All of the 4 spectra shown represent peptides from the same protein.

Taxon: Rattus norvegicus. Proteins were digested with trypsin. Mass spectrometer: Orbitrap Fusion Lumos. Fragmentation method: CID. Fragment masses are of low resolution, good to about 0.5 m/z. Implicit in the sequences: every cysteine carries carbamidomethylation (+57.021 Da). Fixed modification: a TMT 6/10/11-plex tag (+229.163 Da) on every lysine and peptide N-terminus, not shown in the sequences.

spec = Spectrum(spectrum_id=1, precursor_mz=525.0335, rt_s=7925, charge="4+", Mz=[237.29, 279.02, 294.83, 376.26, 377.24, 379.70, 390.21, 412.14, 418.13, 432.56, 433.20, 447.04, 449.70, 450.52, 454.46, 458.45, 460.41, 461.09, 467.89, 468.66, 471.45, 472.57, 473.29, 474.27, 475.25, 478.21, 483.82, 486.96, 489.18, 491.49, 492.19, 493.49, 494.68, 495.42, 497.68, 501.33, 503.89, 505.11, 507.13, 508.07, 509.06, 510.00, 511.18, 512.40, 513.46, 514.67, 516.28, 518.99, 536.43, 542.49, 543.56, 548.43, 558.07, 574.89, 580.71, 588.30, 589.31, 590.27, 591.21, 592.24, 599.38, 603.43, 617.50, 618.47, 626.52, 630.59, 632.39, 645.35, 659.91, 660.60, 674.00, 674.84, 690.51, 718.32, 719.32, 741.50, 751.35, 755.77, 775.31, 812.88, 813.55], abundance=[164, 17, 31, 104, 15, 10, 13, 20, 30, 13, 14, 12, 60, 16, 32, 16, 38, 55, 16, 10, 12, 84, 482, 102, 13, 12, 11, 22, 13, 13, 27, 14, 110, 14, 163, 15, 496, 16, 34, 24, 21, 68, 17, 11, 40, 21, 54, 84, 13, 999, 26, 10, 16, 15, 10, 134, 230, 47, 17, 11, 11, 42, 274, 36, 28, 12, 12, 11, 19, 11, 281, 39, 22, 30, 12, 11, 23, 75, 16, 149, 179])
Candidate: LMDEGAHLHIYDPK (99%)
Interpreted peaks: y2++ = 237.29; y1 = 376.26; y1 13C = 377.24; y2 = 473.29; b7++ = 492.19; y11+++ or b11+++ = 503.89; b12+++ = 542.49; y3 = 588.30; b3 = 589.31; b3 13C = 590.27; b9++ or y8-H2O++ = 617.50; y8++ = 626.52; b10++ = 674.00; y10++ = 690.51; b4 = 718.32; b4 13C = 719.32; y4 = 751.35; b12++ or y12++ = 812.88

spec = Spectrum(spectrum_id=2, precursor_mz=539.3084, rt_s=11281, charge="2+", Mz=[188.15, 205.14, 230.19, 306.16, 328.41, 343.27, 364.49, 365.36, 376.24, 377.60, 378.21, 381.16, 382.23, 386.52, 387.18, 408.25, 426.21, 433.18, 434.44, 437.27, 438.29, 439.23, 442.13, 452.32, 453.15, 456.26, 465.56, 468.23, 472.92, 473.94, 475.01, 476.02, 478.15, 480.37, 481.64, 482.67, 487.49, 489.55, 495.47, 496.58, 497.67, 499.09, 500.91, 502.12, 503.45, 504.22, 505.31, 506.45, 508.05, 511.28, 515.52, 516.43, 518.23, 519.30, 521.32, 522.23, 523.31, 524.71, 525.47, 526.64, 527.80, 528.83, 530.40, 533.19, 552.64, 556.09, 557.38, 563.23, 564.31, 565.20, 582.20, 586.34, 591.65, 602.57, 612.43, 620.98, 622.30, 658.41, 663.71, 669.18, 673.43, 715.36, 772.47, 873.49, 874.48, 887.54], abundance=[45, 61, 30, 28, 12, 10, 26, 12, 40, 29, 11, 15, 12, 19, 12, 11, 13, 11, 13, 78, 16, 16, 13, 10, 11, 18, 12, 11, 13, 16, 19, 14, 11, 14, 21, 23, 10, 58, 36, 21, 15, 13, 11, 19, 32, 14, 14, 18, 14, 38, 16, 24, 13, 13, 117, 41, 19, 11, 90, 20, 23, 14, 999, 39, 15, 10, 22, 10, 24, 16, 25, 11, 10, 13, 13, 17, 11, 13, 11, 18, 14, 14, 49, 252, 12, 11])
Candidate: ILTTNTW (98%)
Interpreted peaks: y1 = 205.14; y2 = 306.16; y4 = 521.32; y4 13C = 522.23; precursor-H2O++ = 530.40; b3 = 557.38; b5 = 772.47; b6 = 873.49; b6 13C = 874.48

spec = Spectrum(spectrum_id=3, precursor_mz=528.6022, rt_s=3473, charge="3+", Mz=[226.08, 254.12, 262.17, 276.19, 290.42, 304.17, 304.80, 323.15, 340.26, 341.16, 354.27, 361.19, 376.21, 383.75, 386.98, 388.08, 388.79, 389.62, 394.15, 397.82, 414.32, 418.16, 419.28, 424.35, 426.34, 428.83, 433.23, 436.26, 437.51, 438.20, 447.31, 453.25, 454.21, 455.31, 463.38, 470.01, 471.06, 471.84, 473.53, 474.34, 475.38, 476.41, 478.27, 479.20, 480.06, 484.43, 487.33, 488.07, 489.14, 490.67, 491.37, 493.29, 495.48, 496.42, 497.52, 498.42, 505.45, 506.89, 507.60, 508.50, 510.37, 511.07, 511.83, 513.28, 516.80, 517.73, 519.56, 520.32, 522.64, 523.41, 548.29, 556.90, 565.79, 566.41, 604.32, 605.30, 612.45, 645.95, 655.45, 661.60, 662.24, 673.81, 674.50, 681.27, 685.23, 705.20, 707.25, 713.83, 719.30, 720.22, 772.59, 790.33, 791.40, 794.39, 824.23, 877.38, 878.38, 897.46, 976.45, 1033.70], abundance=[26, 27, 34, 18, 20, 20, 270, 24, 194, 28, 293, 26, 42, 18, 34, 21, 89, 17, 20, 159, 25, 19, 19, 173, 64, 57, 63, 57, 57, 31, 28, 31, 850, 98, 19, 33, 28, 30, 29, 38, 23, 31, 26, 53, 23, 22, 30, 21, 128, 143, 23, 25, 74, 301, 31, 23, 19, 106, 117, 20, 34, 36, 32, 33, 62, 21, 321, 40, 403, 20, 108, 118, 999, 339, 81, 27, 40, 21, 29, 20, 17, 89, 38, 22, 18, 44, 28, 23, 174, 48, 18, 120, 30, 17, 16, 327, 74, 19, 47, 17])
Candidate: SHPGVSADDQVSR (99%)
Interpreted peaks: y2 = 262.17; b4++ = 304.80; b5++ = 354.27; y3 = 361.19; b6-H2O++ = 388.79; b6++ = 397.82; b7-H2O++ = 424.35; b7++ = 433.23; b2-H2O = 436.26; b2 = 454.21; b2 13C = 455.31; y4 or y9++ = 489.14; b8++ = 490.67; precursor-H2O+++ = 522.64; b9++ = 548.29; y11-H2O++ = 556.90; y11++ = 565.79; y5 = 604.32; y5 13C = 605.30; y6 = 719.30; y6 13C = 720.22; y7 = 790.33; y7 13C = 791.40; b6 = 794.39; y8 = 877.38; y8 13C = 878.38; y9 = 976.45

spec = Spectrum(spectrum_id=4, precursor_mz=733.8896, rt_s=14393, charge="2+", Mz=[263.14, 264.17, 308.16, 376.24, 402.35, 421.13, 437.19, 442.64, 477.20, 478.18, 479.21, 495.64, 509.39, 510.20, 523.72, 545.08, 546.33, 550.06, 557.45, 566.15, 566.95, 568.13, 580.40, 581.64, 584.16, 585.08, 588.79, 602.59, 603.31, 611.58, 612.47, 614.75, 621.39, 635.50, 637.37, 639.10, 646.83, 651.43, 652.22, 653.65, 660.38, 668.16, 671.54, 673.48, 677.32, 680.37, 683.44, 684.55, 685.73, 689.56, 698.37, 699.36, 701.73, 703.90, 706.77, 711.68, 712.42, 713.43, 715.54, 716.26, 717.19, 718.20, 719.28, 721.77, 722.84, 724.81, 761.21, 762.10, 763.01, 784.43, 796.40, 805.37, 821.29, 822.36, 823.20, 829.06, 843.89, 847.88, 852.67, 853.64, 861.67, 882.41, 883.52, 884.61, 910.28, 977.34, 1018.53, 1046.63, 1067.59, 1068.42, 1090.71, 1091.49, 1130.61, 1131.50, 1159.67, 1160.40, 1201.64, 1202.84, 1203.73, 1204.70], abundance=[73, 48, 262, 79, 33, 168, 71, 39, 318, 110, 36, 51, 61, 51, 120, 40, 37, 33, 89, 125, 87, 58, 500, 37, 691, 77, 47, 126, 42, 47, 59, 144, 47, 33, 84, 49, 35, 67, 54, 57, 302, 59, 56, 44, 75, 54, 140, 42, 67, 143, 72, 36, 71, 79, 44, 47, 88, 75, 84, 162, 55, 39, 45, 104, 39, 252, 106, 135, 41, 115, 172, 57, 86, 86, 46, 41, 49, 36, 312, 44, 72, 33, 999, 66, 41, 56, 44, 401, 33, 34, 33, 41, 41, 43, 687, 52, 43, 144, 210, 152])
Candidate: DVLNLVYLCE (99%)
Interpreted peaks: y2 = 308.16; y3 = 421.13; b3 = 557.45; y4-H2O = 566.15; y4 = 584.16; y4 13C = 585.08; y5 = 683.44; y5 13C = 684.55; precursor-H2O++ = 724.81; b5 = 784.43; y6 = 796.40; b6 = 883.52; b6 13C = 884.61; b7 = 1046.63; b8 = 1159.67

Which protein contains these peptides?
UDP-glucose 6-dehydrogenase (Ugdh, O70199).

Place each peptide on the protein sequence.
ILTTNTW (208-214), DVLNLVYLCE (280-289), LMDEGAHLHIYDPK (357-370), SHPGVSADDQVSR (381-393).

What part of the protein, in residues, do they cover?
9% (44 of 493 residues).